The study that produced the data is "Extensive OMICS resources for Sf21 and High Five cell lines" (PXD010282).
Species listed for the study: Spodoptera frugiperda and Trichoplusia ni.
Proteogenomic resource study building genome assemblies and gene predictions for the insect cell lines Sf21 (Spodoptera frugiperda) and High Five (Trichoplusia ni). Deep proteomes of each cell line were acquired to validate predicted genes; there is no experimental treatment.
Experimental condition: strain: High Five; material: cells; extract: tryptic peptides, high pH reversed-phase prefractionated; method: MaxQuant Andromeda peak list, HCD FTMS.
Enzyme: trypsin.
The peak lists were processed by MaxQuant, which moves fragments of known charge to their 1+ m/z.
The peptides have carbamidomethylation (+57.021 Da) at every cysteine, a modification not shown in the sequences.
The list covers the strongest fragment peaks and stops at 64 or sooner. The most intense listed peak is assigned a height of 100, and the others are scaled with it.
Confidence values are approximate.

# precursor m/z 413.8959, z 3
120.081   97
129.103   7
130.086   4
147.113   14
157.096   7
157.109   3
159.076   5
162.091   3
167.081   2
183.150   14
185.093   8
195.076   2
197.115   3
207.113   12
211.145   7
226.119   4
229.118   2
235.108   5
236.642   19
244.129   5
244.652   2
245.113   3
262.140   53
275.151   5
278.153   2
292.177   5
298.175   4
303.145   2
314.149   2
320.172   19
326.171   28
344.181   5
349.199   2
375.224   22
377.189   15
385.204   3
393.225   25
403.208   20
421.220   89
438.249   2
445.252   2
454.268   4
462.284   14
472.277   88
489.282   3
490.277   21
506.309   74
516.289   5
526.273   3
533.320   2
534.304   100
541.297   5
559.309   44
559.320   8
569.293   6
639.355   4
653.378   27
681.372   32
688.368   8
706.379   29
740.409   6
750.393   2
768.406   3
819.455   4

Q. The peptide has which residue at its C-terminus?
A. K = lysine.

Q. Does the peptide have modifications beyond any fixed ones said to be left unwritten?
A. Negative.

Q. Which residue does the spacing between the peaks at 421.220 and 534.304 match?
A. The gap equals 113.084 and corresponds to leucine or isoleucine (L/I), which has a residue mass of 113.084.

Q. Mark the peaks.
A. 147.113 y1, 262.140 y2, 375.224 y3, 472.277 y4, 236.642 y4(2+), 559.309 y5, 706.379 y6, 819.455 y7, 320.172 b2, 421.220 b3, 534.304 b4, 681.372 b5, 768.406 b6, 129.103 y1-H2O, 130.086 y1-NH3, 244.129 y2-H2O, 245.113 y2-NH3, 454.268 y4-H2O, 541.297 y5-H2O, 688.368 y6-H2O, 303.145 b2-NH3, 403.208 b3-H2O, 516.289 b4-H2O, 750.393 b6-H2O, 292.177 a2, 393.225 a3, 506.309 a4, 653.378 a5, 740.409 a6, 157.096 SP-CO internal, 167.081 SP-H2O internal, 183.150 PL-CO internal, 185.093 SP internal, 207.113 FS-CO internal, 211.145 PL internal, 229.118 LD internal, 235.108 FS internal, 298.175 SPL internal, 326.171 PLD internal, 120.081 immonium F

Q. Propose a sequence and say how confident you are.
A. RYTIFSPLDK (confident, 99%)

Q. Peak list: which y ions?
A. y1, y2, y3, y4, y5, y6 and y7.

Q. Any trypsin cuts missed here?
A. Total missed: 1 (after R1).

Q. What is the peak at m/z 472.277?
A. Assignment for m/z 472.277: y4, i.e. the last 4 residues (PLDK), charge 1+.

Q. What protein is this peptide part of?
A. leucine--tRNA ligase (SFRICE_013336, A0A2H1W166, Spodoptera frugiperda), residues 240 to 249 (shared; other genes: 2).